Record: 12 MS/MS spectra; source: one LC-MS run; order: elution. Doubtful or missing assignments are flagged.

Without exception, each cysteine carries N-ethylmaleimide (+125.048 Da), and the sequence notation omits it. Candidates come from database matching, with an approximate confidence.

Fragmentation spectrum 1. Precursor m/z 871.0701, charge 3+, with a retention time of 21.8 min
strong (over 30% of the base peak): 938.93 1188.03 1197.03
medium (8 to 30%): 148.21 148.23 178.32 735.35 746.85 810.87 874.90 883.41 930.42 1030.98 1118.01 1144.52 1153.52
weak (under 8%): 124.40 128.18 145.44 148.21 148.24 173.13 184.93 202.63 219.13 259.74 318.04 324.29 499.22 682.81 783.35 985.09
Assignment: SPSPRPHSTGSDSAQQQQPSSSASLS
Probability correct: 90%
PTMs: none
Calculated mass: 2610.1906 Da
Matched intensity: 71%
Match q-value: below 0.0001
Observed mass: 2610.188 Da
Ion assignments: b_18²⁺ (938.93), b_24-H2O²⁺ (1188.03), b_24²⁺ (1197.03), b_17²⁺ (874.90), b_16²⁺ (810.87), y_8 (735.35), b_18-NH3²⁺ (930.42), b_15²⁺ (746.85), b_23²⁺ (1153.52), b_20²⁺ (1030.98), b_23-H2O²⁺ (1144.52), b_22²⁺ (1118.01), b_14²⁺ (682.81), y_2 (219.13)

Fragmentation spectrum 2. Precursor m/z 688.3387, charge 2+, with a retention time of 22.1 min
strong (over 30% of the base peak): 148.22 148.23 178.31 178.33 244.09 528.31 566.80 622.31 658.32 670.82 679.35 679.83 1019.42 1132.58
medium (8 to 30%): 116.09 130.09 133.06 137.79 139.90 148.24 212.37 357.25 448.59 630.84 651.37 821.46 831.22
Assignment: DQGTH[Oxidation]GVHGNPLK
Probability correct: 35%
Observed mass: 1374.663 Da
Ion assignments: y_11²⁺ (566.80), y_11 (1132.58), y_12-NH3²⁺ (622.31), prec-H2O²⁺ (679.35), b_2 (244.09), prec-NH3²⁺ (679.83), y_5 (528.31), b_10 (1019.42), y_8 (821.46), y_12²⁺ (630.84), y_3 (357.25), y_1-NH3 (130.09)

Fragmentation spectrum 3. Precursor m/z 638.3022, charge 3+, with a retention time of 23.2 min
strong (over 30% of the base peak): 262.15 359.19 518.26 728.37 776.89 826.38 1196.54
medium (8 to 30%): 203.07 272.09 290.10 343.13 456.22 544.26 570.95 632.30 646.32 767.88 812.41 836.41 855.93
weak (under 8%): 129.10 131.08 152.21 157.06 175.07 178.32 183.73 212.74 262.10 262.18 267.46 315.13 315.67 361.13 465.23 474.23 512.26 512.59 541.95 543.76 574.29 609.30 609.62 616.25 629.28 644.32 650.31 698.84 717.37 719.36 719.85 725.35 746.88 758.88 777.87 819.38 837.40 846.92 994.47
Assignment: SDSAPPAMARPDSRPDSR
Probability correct: 99%
PTMs: none
Calculated mass: 1911.8857 Da
Matched intensity: 72%
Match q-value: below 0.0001
Observed mass: 1911.885 Da
Ion assignments: y_14²⁺ (776.89), y_6²⁺ (359.19), y_2 (262.15), b_16²⁺ (826.38), b_12 (1196.54), y_13²⁺ (728.37), y_16³⁺ (570.95), y_16²⁺ (855.93), y_14-H2O²⁺ (767.88), b_3 (290.10), b_2 (203.07), b_3-H2O (272.09), y_4-H2O (456.22), b_4-H2O (343.13), y_15²⁺ (812.41), prec-H2O³⁺ (632.30), y_13-H2O²⁺ (719.36), a_2 (175.07), y_16-H2O²⁺ (846.92), y_13-NH3²⁺ (719.85), y_15³⁺ (541.95), y_6 (717.37), y_4 (474.23), b_4 (361.13), y_11²⁺ (644.32), y_8²⁺ (465.23), a_3 (262.10), y_5²⁺ (315.67)

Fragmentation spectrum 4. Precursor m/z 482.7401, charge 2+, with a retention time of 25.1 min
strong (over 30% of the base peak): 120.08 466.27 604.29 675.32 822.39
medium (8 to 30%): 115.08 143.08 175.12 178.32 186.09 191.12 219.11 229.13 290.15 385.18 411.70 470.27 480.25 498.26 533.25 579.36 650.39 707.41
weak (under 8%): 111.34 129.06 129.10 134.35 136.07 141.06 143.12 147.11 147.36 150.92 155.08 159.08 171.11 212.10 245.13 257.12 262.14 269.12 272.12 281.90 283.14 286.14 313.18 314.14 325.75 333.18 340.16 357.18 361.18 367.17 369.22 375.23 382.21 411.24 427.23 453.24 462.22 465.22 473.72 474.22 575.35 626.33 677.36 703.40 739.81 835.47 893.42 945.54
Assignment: AAFAAAEADK
Probability correct: 99%
PTMs: none
Calculated mass: 963.4662 Da
Matched intensity: 40%
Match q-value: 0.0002
Observed mass: 963.466 Da
Ion assignments: y_6 (604.29), y_7 (675.32), imm(F) (120.08), y_8 (822.39), y_5 (533.25), b_3 (290.15), a_2 (115.08), b_2 (143.08), y_8²⁺ (411.70), b_4 (361.18), y_3 (333.18), y_1-H2O (129.10), y_4 (462.22), y_1 (147.11), prec-NH3²⁺ (474.22), y_2 (262.14), internal AAE (272.12)

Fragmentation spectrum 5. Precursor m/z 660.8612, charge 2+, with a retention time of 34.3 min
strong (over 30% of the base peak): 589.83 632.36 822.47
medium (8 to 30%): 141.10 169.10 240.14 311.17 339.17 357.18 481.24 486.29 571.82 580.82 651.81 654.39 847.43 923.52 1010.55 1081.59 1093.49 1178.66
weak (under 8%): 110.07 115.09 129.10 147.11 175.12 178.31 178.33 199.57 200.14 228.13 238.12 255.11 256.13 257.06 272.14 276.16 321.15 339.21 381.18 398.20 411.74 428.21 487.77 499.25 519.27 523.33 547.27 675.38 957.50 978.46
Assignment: AAPASTPAPAPIEK
Probability correct: 99%
PTMs: none
Calculated mass: 1319.7085 Da
Matched intensity: 66%
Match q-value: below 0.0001
Observed mass: 1319.708 Da
Ion assignments: y_8 (822.47), y_12²⁺ (589.83), y_10 (1010.55), y_6 (654.39), internal PAST (357.18), internal AP (169.10), y_4 (486.29), y_9 (923.52), y_12-H2O²⁺ (580.82), internal AP-CO (141.10), y_11 (1081.59), b_6-H2O (481.24), b_3 (240.14), b_4 (311.17), y_12 (1178.66), internal PAS (256.13), b_6 (499.25), internal PAS-H2O (238.12), y_2 (276.16), y_1 (147.11), a_2 (115.09), y_8²⁺ (411.74), y_1-H2O (129.10)

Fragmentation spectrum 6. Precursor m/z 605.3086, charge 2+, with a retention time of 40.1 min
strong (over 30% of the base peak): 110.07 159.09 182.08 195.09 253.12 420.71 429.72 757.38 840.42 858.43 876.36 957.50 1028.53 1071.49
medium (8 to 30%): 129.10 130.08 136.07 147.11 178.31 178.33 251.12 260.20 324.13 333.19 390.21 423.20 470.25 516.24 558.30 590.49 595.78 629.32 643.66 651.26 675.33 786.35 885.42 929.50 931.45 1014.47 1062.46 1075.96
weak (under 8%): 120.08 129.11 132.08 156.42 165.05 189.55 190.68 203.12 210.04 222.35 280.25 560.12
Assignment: RTEELQTVAY
Probability correct: 99%
PTMs: none
Calculated mass: 1208.6037 Da
Matched intensity: 36%
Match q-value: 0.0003
Observed mass: 1208.603 Da
Ion assignments: b_8 (957.50), b_7 (858.43), b_7-H2O²⁺ (420.71), b_7-H2O (840.42), y_1 (182.08), b_9 (1028.53), y_2 (253.12), b_6 (757.38), b_7²⁺ (429.72), a_8 (929.50), b_5 (629.32), b_8-H2O²⁺ (470.25), b_4 (516.24), imm(Y) (136.07)

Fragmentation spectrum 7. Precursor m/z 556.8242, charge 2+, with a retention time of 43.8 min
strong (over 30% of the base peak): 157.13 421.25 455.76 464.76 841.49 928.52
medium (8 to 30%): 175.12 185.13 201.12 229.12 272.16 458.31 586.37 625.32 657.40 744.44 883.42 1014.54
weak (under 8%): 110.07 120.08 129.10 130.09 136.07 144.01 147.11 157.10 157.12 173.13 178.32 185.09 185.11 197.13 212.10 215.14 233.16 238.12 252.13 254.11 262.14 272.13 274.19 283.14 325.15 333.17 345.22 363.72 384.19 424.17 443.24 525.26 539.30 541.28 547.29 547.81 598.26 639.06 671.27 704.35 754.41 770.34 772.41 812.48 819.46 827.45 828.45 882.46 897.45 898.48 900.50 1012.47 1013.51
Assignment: ALSPSAQLAVR
Probability correct: 99%
PTMs: none
Calculated mass: 1111.6350 Da
Matched intensity: 71%
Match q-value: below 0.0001
Observed mass: 1111.634 Da
Ion assignments: y_8²⁺ (421.25), y_8 (841.49), y_9²⁺ (464.76), y_9 (928.52), y_9-H2O²⁺ (455.76), a_2 (157.13), b_2 (185.13), y_7 (744.44), y_6 (657.40), b_3 (272.16), internal LS (201.12), y_5 (586.37), y_4 (458.31), y_1 (175.12), internal SP (185.09), internal SP-CO (157.10), y_3 (345.22), y_7-H2O²⁺ (363.72), internal PSAQ (384.19), y_2 (274.19), internal LS-CO (173.13)

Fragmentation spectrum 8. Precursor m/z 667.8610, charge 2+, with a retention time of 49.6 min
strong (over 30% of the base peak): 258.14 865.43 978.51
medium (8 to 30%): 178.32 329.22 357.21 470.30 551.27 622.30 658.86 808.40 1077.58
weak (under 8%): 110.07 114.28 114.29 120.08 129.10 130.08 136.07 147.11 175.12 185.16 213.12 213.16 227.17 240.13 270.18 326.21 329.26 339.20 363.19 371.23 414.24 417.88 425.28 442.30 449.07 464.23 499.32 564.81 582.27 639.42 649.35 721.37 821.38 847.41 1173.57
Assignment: SGLVLGSVASTSEK
Probability correct: 99%
PTMs: none
Calculated mass: 1333.7089 Da
Matched intensity: 85%
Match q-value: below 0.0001
Observed mass: 1333.707 Da
Ion assignments: y_9 (865.43), y_10 (978.51), b_3 (258.14), b_4 (357.21), y_11 (1077.58), y_8 (808.40), prec-H2O²⁺ (658.86), y_6 (622.30), b_5 (470.30), a_4 (329.22), y_5 (551.27), y_7 (721.37), a_5 (442.30), y_9-H2O (847.41), y_4 (464.23), internal LV-CO (185.16), b_4-H2O (339.20), y_3 (363.19), b_3-H2O (240.13), internal LV (213.16), internal GLV (270.18), y_1 (147.11), y_1-H2O (129.10), y_1-NH3 (130.08)

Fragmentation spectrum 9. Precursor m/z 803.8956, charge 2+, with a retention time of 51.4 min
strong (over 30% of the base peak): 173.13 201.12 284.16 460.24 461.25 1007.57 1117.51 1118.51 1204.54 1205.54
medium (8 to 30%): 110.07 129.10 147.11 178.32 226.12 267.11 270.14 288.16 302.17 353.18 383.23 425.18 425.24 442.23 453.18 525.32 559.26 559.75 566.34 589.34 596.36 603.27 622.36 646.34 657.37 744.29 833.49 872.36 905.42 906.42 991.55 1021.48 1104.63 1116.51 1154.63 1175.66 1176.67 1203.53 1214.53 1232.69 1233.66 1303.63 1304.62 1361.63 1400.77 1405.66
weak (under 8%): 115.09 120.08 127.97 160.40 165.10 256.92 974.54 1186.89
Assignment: ADEHYQQITQFVK
Probability correct: 90%
PTMs: none
Calculated mass: 1605.7787 Da
Matched intensity: 15%
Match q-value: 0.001
Observed mass: 1605.777 Da
Ion assignments: y_9 (1154.63), y_1-H2O (129.10), b_7 (872.36), y_5 (622.36), y_1 (147.11), b_6 (744.29), imm(H) (110.07), y_10²⁺ (646.34), b_4 (453.18), b_11 (1361.63), b_10 (1214.53), a_4 (425.18), y_8 (991.55), y_8-NH3 (974.54), imm(F) (120.08)

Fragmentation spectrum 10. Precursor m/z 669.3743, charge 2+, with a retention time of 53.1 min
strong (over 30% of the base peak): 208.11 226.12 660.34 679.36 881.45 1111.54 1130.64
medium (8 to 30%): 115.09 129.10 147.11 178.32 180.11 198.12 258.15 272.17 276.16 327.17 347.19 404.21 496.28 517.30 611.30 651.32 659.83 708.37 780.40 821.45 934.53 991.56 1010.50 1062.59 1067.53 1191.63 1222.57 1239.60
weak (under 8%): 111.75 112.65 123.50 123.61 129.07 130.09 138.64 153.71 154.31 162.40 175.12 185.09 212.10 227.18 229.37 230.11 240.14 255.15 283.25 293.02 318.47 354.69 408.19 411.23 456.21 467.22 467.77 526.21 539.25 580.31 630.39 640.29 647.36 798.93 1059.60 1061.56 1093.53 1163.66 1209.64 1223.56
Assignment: no confident match
Observed mass: 1336.734 Da

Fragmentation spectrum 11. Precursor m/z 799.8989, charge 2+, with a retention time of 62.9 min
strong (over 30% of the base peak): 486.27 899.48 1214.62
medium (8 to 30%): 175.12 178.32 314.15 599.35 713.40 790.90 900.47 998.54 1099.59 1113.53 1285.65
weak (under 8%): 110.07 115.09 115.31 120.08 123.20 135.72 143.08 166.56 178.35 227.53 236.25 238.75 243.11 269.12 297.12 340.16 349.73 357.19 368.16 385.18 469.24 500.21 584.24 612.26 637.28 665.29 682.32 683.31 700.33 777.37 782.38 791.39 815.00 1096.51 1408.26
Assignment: AAGNADTVWNIPVDR
Probability correct: 99%
PTMs: none
Calculated mass: 1597.7849 Da
Matched intensity: 80%
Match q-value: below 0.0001
Observed mass: 1597.783 Da
Ion assignments: y_4 (486.27), y_7 (899.48), y_10 (1214.62), y_9 (1099.59), y_8 (998.54), y_6 (713.40), y_11 (1285.65), y_1 (175.12), y_5 (599.35), prec-H2O²⁺ (790.90), b_4 (314.15), b_11 (1113.53), b_6 (500.21), b_11-NH3 (1096.51), b_5 (385.18), b_8-H2O (682.32), prec-NH3²⁺ (791.39), b_8 (700.33), b_5-NH3 (368.16), internal AGN (243.11), y_4-NH3 (469.24), b_4-NH3 (297.12), b_2 (143.08), a_2 (115.09), a_5 (357.19)

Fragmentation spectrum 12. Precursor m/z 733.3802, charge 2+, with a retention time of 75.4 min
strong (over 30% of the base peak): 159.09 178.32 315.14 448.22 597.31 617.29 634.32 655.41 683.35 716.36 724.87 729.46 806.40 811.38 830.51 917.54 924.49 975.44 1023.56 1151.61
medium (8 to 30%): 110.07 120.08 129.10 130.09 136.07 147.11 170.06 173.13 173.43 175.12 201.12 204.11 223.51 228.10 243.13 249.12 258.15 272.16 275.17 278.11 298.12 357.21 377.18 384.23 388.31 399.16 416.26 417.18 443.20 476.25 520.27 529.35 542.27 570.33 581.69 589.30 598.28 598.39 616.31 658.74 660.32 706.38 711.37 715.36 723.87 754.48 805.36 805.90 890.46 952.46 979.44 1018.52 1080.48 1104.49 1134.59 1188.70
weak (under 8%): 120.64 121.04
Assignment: WQQVLQGDNLHK
Probability correct: 75%
Observed mass: 1464.746 Da
Ion assignments: prec-NH3²⁺ (724.87), y_8 (924.49), y_6 (683.35), y_10 (1151.61), y_9 (1023.56), b_2 (315.14), imm(W) (159.09), y_10-NH3 (1134.59), b_2-NH3 (298.12), b_4 (542.27), y_1-H2O (129.10), b_3 (443.20), b_11²⁺ (660.32), imm(H) (110.07), y_1 (147.11), y_1-NH3 (130.09)

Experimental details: Species in the dataset: Yarrowia lipolytica and Rhodotorula toruloides. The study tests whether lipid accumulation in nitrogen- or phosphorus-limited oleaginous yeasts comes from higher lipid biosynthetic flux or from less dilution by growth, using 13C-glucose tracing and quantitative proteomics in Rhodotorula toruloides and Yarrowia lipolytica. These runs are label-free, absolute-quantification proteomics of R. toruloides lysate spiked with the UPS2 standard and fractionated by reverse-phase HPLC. Experimental condition: strain: IFO0880; material: cells; method: label-free data-dependent acquisition, Orbitrap Fusion Lumos. The enzyme used for digestion was trypsin. These are HCD spectra.